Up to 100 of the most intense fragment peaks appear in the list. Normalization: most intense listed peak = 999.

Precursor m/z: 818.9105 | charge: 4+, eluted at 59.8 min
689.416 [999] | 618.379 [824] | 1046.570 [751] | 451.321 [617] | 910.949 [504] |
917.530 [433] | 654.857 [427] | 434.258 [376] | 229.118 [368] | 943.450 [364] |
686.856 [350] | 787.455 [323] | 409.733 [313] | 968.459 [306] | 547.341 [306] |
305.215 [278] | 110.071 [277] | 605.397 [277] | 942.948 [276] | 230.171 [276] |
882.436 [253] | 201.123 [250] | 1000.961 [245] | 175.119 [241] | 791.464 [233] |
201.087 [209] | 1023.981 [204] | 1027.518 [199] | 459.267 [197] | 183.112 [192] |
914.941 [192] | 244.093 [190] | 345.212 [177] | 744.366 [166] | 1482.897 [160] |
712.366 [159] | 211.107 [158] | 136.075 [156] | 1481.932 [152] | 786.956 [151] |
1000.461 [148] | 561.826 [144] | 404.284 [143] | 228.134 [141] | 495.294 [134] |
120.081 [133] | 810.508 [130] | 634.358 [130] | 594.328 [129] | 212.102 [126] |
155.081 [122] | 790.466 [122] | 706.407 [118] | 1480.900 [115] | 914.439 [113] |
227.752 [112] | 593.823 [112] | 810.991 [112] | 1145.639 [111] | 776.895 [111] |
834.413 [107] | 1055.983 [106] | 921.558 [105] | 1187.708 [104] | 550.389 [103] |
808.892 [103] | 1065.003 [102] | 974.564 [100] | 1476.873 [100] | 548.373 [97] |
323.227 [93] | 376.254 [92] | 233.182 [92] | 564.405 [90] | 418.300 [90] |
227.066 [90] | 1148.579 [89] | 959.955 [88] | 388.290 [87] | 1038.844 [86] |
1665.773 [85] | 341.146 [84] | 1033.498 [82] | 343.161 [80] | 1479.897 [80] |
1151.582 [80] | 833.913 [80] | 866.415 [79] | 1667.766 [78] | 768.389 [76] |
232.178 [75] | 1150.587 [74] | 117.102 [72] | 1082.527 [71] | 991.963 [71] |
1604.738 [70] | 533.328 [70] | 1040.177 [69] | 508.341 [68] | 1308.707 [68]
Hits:
1) [+304.2071]-ELAAEVEVQDGPNEDGEMFM[+15.9949]RPGK[+304.2071], about even, 55%
2) [+304.2071]-ELAAEVEVQDGPNEDGEM[+15.9949]FMRPGK[+304.2071], about even, 40%
Taxon: Homo sapiens
Fragment matches for the first candidate: 120.081: immonium F | 305.215: whole tag | 341.146: internal-PNE | 343.161: internal-VQD | 434.258: b1 | 451.321: y1 | 508.341: y2 | 547.341: b2 | 561.826: y7-CH4SO++ | 593.823: y7++ | 594.328: y7++ 13C | 605.397: y3 | 618.379: b3 | 654.857: y9-CH4SO++ | 686.856: y9++ | 689.416: b4 | 712.366: y10-CH4SO++ | 744.366: y10++ | 776.895: y11-CH4SO++ | 808.892: y11++ | 882.436: y13-CH4SO++ | 910.949: y14-CH4SO++ | 914.439: y13++ | 914.941: y13++ 13C | 917.530: b6 | 942.948: y14++ | 943.450: y14++ 13C | 968.459: y15-CH4SO++ | 1000.461: y15++ | 1000.961: y15++ 13C | 1046.570: b7 | 1055.983: y16-NH3++ | 1145.639: b8 | 1308.707: y9-CH4SO

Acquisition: In terms of species, the sample is from Homo sapiens. Recorded for this sample: material: cells. Protease for the digest: trypsin. Fragmentation type: HCD.